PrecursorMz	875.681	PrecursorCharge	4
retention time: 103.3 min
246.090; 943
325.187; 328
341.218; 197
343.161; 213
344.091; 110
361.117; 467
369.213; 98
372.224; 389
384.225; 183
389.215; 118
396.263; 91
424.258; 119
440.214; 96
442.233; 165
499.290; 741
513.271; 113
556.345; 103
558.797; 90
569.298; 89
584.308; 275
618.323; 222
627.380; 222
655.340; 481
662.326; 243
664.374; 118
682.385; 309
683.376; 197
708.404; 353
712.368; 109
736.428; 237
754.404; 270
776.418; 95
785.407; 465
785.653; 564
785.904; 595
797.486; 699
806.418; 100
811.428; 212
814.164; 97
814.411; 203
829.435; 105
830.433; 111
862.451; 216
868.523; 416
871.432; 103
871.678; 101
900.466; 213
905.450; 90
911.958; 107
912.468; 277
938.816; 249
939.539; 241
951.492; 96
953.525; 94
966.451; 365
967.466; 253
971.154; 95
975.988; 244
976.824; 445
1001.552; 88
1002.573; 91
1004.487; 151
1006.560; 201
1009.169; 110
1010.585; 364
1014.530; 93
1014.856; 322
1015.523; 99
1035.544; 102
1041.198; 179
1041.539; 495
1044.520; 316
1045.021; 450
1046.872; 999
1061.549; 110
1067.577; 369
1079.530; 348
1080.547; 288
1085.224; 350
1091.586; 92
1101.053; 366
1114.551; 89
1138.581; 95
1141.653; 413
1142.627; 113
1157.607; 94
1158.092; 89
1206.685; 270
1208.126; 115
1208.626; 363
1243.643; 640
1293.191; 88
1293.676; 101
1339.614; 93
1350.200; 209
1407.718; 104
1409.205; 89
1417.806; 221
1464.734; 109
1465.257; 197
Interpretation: NMDPLNDNVATLLHQSSDRFVAELWKDVDR as its M+1 isotope (prob. 0.90)
Mods: none
Share of listed intensity explained: 45%
Bond coverage: 15 of 29
Species: Homo sapiens
Ion assignments: 246.090 [b2], 325.187 [PLN internal], 343.161 [LND internal], 344.091 [b3-NH3], 361.117 [b3], 389.215 [y3], 440.214 [DPLN internal], 785.407 [y27^4+], 785.653 [y27^4+ isotope], 785.904 [y27^4+ 2nd isotope], 814.164 [y28^4+], 814.411 [y28^4+ isotope], 829.435 [y21^3+], 862.451 [y22^3+], 900.466 [y23^3+], 911.958 [y15^2+], 938.816 [y24^3+], 967.466 [y16-NH3^2+], 975.988 [y16^2+], 976.824 [y25^3+], 1014.530 [y26^3+], 1014.856 [y26^3+ isotope], 1044.520 [y17^2+], 1045.021 [y17^2+ isotope], 1046.872 [y27^3+], 1085.224 [y28^3+], 1101.053 [y18^2+], 1114.551 [y9-NH3], 1157.607 [y19^2+], 1208.126 [y20^2+], 1208.626 [y20^2+ isotope], 1243.643 [y21^2+], 1293.191 [y22^2+], 1350.200 [y23^2+], 1407.718 [y24^2+], 1464.734 [y25^2+]

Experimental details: The sample comes from Homo sapiens. Cleaved with trypsin. For these spectra the fragmentation method was HCD.